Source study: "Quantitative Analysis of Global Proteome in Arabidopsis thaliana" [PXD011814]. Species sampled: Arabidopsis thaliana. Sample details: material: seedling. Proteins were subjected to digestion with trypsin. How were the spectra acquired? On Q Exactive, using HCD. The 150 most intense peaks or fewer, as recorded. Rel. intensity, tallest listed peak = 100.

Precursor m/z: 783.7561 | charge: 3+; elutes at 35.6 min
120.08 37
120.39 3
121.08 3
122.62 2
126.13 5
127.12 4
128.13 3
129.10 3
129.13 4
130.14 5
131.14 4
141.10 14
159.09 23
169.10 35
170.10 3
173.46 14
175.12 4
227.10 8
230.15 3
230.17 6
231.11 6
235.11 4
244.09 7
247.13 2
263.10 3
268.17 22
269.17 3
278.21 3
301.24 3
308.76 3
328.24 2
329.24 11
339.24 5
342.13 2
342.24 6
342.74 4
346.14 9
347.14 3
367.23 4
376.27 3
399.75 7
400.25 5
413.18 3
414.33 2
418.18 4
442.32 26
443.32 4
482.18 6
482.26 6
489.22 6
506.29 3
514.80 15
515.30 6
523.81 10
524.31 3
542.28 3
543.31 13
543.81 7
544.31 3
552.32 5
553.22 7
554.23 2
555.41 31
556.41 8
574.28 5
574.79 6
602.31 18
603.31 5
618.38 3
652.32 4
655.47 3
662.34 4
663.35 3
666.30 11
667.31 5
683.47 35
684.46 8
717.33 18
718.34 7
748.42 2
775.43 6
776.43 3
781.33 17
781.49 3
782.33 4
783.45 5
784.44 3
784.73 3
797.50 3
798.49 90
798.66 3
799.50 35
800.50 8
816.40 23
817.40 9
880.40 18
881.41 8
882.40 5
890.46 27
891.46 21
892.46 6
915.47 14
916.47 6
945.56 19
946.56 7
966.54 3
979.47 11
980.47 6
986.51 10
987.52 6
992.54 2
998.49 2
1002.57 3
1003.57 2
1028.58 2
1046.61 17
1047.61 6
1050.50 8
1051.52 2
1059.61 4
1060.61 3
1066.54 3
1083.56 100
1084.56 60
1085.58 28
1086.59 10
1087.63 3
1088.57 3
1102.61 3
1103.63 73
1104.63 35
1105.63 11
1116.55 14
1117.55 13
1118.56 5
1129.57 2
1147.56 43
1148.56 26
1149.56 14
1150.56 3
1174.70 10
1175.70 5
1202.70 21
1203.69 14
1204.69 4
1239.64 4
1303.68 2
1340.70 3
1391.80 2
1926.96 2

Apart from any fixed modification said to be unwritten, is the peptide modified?
Yes, this peptide has a TMT 6/10/11-plex tag on the N-terminus, carbamidomethylation on C17 and oxidation on M18.

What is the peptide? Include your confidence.
(+229.16)-VLLQDFTGVPAVVDLAC(+57.02)M(+15.99)R
P(correct): 99%

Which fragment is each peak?
175.12 is y1, 482.18 is y3, 553.22 is y4, 666.30 is y5, 781.33 is y6, 880.40 is y7, 979.47 is y8, 1050.50 is y9, 1147.56 is y10, 574.28 is y10(2+), 652.32 is y12(2+), 329.24 is b1, 442.32 is b2, 555.41 is b3, 683.47 is b4, 798.49 is b5, 945.56 is b6, 1046.61 is b7, 1103.63 is b8, 1202.70 is b9, 418.18 is y3-CH4SO, 489.22 is y4-CH4SO, 602.31 is y5-CH4SO, 717.33 is y6-CH4SO, 816.40 is y7-CH4SO, 915.47 is y8-CH4SO, 986.51 is y9-CH4SO, 1083.56 is y10-CH4SO, 542.28 is y10-CH4SO(2+), 1340.70 is y13-CH4SO, 1086.59 is b8-NH3, 301.24 is a1, 414.33 is a2, 655.47 is a4, 1174.70 is a9, 141.10 is int. PA-CO, 169.10 is int. PA, 235.11 is int. DF-CO, 244.09 is int. QD, 263.10 is int. DF, 268.17 is int. VPA, 367.23 is int. VPAV, 482.26 is int. PAVVD, 120.08 is Imm-F, 230.17 is whole tag, 126.13 is tag reporter, 127.12 is tag reporter, 128.13 is tag reporter, 129.13 is tag reporter, 130.14 is tag reporter, 131.14 is tag reporter, 121.08 is Imm-F iso1, 170.10 is int. PA iso1, 269.17 is int. VPA iso1, 443.32 is b2 iso1, 554.23 is y4 iso1, 556.41 is b3 iso1, 574.79 is y10(2+) iso1, 603.31 is y5-CH4SO iso1, 667.31 is y5 iso1, 684.46 is b4 iso1, 718.34 is y6-CH4SO iso1, 782.33 is y6 iso1, 799.50 is b5 iso1, 800.50 is b5 iso2, 817.40 is y7-CH4SO iso1, 881.41 is y7 iso1, 916.47 is y8-CH4SO iso1, 946.56 is b6 iso1, 980.47 is y8 iso1, 987.52 is y9-CH4SO iso1, 1047.61 is b7 iso1, 1084.56 is y10-CH4SO iso1, 1104.63 is b8 iso1, 1105.63 is b8 iso2, 1148.56 is y10 iso1, 1149.56 is y10 iso2, 1150.56 is y10 iso3, 1175.70 is a9 iso1